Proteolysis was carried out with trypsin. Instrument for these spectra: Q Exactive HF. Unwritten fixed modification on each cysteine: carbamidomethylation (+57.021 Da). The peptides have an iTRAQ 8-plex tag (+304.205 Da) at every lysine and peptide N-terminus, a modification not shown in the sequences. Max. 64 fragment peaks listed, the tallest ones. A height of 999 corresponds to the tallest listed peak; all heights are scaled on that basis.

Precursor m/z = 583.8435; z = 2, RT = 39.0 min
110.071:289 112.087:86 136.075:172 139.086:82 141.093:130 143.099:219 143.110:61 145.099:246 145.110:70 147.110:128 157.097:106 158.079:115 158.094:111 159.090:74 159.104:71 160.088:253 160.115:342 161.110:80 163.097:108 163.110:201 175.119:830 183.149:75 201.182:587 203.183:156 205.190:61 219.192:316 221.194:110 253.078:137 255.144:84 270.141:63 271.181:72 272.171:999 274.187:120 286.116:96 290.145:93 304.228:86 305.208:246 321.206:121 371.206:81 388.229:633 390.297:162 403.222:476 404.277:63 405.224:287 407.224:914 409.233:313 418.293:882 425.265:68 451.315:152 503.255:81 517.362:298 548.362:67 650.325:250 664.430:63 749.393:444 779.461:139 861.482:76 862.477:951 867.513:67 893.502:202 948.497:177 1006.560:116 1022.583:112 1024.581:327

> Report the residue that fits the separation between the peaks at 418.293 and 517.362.
Measured gap 99.069 versus residue mass 99.068: a match to valine (V).

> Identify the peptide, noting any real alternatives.
LVFDNVR [firm]

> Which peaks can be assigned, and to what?
112.087 (immonium R-NH3); 158.094 (y(1)-NH3+); 175.119 (y(1)+); 274.187 (y(2)+); 371.206 (y(3)-NH3+); 388.229 (y(3)+); 390.297 (a(1)+); 418.293 (b(1)+); 503.255 (y(4)+); 517.362 (b(2)+); 650.325 (y(5)+); 664.430 (b(3)+); 749.393 (y(6)+); 779.461 (b(4)+); 893.502 (b(5)+)

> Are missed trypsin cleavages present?
Missed cleavages: none.